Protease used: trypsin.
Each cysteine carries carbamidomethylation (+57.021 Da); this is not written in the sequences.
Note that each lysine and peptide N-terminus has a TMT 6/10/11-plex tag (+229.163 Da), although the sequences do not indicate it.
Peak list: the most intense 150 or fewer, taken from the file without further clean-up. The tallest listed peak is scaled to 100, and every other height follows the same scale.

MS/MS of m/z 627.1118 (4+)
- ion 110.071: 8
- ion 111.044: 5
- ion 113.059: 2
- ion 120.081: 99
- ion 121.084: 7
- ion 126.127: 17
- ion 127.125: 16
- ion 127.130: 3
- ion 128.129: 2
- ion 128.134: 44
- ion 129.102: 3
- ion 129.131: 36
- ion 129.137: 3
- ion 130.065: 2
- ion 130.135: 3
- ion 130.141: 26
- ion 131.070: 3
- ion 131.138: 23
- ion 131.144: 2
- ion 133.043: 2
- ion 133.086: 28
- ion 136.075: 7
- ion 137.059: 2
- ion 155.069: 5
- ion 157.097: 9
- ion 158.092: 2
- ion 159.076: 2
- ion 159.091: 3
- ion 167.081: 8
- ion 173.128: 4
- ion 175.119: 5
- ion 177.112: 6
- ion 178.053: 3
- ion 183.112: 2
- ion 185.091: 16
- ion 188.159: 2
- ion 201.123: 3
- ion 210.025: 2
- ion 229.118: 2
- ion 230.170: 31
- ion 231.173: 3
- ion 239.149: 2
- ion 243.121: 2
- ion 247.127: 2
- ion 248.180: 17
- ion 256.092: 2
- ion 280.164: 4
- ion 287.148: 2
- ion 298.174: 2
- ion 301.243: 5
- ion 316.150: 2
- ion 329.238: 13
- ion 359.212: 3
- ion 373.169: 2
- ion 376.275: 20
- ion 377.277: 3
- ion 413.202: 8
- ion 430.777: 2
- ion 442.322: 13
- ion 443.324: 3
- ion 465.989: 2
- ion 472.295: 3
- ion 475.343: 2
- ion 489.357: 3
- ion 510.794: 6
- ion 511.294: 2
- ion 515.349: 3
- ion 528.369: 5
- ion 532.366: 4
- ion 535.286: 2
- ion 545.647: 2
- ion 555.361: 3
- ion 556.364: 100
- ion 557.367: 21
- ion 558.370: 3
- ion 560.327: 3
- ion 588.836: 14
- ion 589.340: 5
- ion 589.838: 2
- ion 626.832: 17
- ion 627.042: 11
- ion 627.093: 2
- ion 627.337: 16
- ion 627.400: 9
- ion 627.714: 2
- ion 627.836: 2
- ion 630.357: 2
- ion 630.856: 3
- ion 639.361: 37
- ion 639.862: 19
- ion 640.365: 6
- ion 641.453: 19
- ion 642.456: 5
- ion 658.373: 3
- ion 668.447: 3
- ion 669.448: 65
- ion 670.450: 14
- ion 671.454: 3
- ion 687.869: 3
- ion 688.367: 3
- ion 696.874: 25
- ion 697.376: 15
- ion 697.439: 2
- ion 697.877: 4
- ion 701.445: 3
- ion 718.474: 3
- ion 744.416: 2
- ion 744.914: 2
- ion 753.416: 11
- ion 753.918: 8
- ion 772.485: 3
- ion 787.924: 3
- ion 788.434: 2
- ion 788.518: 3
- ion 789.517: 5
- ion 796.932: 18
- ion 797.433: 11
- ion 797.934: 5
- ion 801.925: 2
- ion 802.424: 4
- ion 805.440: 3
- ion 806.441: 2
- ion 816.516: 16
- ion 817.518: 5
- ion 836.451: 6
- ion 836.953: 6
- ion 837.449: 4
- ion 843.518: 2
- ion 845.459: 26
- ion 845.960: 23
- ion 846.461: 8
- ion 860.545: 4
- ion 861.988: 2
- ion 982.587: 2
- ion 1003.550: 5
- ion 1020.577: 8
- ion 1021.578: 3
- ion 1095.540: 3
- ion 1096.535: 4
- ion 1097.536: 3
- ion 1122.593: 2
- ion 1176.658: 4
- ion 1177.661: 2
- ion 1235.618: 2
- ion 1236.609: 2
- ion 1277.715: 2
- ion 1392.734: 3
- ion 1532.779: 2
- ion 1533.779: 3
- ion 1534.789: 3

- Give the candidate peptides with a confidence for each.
  VLNIFPSIDTGVCAASVRK 0.99

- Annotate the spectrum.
  556.36: b3
120.08: immonium F
669.45: b4
128.13: tag reporter
639.36: y10(2+)
129.13: tag reporter
230.17: intact tag
845.46: y14(2+)
130.14: tag reporter
696.87: y11(2+)
131.14: tag reporter
845.96: y14(2+) iso1
557.37: b3 iso1
376.28: y1
639.86: y10(2+) iso1
641.45: a4
796.93: y13(2+)
126.13: tag reporter
127.13: tag reporter
185.09: internal PS
816.52: b5
697.38: y11(2+) iso1
588.84: y9(2+)
670.45: b4 iso1
329.24: b1
442.32: b2
753.42: y12(2+)
797.43: y13(2+) iso1
157.10: internal GV
1020.58: y7
413.20: internal PSID
846.46: y14(2+) iso2
753.92: y12(2+) iso1
167.08: internal PS-H2O
121.08: immonium F iso1
836.45: y14-H2O(2+)
640.37: y10(2+) iso2
510.79: y7(2+)
836.95: y14-H2O(2+) iso1
589.34: y9(2+) iso1
642.46: a4 iso1
528.37: a3
817.52: b5 iso1
1003.55: y7-NH3
301.24: a1
789.52: y5
797.93: y13(2+) iso2
173.13: internal SI-CO
697.88: y11(2+) iso2
1176.66: y9
280.16: internal PSI-H2O
860.55: y6
837.45: y14-H2O(2+) iso2
1021.58: y7 iso1
129.14: tag reporter
788.52: a5
560.33: y8(2+)
687.87: y11-H2O(2+)
377.28: y1 iso1
787.92: y13-H2O(2+)
772.49: y5-NH3
443.32: b2 iso1
231.17: intact tag iso1
1392.73: y11
701.45: y4-NH3
130.14: tag reporter
515.35: y2-NH3
201.12: internal SI
671.45: b4 iso2
129.10: internal GV-CO
127.13: tag reporter
688.37: y11-H2O(2+) iso1
718.47: y4
558.37: b3 iso2
843.52: y6-NH3
1177.66: y9 iso1
511.29: y7(2+) iso1
1277.72: y10
133.04: immonium C(cam)
982.59: b7-H2O
316.15: internal SID
128.13: tag reporter
298.17: internal PSI
589.84: y9(2+) iso2
183.11: internal SI-H2O
430.78: y6(2+)
630.36: y10-H2O(2+)
131.14: tag reporter
373.17: internal DTGV
744.42: y12-H2O(2+)
744.91: y12-H2O(2+) iso1
159.08: internal TG
229.12: internal ID

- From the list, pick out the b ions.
  b1, b2, b3, b4 and b5.

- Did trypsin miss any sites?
  1, after R18.

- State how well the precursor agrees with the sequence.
  The deviation from the calculated m/z of 627.1120 is -0.4 ppm.

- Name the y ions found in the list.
  y1, y4, y5, y6, y7, y8, y9, y10, y11, y12, y13 and y14.